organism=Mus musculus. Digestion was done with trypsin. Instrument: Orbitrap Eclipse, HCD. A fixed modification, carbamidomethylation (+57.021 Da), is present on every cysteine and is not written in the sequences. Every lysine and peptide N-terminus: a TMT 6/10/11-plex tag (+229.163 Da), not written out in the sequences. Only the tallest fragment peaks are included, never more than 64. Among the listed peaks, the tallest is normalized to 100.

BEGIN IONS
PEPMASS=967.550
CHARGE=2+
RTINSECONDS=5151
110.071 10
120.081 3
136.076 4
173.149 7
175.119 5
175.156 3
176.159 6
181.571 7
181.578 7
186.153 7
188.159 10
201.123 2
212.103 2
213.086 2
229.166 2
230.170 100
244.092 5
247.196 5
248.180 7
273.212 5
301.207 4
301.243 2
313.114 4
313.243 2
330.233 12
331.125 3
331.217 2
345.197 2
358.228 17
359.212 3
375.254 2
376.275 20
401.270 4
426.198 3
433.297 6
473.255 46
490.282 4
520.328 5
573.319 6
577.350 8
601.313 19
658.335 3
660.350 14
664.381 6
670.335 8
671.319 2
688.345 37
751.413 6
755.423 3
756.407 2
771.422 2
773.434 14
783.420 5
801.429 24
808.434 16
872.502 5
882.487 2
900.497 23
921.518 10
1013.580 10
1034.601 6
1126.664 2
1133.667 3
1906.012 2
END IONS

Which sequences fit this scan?
QDQSIVLLGSSGSGK
ID confidence: secure, 99%

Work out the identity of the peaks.
mz,ion
376.275,y(1)
433.297,y(2)
520.328,y(3)
577.350,y(4)
664.381,y(5)
751.413,y(6)
808.434,y(7)
921.518,y(8)
1034.601,y(9)
1133.667,y(10)
358.228,b(1)
473.255,b(2)
601.313,b(3)
688.345,b(4)
801.429,b(5)
900.497,b(6)
1013.580,b(7)
1126.664,b(8)
670.335,b(4)-H2O
671.319,b(4)-NH3
783.420,b(5)-H2O
882.487,b(6)-H2O
330.233,a(1)
573.319,a(3)
660.350,a(4)
773.434,a(5)
872.502,a(6)
201.123,int. SI
244.092,int. DQ
313.114,int. DQS-H2O
331.125,int. DQS
230.170,cleaved tag

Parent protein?
Unconventional myosin-XVIIIa (Myo18a, Q9JMH9), residues 490 to 504.

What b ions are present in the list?
b1, b2, b3, b4, b5, b6, b7 and b8.

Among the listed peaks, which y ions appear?
y1, y2, y3, y4, y5, y6, y7, y8, y9 and y10.

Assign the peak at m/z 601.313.
Peak at m/z 601.313, assigned b(3): the first 3 residues (QDQ), charge 1+.